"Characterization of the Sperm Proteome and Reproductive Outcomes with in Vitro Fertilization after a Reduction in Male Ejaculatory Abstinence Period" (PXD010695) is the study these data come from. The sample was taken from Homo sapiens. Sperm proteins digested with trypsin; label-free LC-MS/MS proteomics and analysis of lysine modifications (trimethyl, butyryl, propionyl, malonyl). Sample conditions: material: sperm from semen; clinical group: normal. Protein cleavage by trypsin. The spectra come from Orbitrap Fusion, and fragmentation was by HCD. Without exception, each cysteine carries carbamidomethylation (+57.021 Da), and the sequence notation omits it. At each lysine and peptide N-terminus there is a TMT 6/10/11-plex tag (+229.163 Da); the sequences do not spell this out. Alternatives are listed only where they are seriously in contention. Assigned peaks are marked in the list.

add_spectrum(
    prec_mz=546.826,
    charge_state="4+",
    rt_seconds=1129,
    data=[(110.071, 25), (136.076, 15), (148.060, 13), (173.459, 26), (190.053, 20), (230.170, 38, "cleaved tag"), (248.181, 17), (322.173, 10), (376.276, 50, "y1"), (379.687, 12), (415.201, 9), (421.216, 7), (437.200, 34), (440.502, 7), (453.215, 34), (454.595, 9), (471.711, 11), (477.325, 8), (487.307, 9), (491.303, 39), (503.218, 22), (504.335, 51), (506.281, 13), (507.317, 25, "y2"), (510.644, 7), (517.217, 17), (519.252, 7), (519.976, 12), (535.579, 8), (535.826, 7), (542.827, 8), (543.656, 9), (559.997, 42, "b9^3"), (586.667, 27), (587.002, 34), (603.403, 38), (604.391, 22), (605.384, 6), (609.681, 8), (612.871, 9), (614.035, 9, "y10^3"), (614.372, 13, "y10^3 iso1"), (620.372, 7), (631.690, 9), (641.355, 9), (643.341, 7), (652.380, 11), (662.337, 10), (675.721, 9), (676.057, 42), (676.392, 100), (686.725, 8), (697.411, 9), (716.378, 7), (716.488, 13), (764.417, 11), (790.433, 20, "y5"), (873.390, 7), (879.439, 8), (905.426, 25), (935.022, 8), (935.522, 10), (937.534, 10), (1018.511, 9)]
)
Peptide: DKFSTKPADMK
Match probability: 90%
Runners-up: none found
Matched intensity: 17%
Cleavages seen: 4 of 10
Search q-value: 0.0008
Protein: Intraflagellar transport protein 172 homolog (IFT172, Q9UG01)
Location: 51-61
Protein's organism: Homo sapiens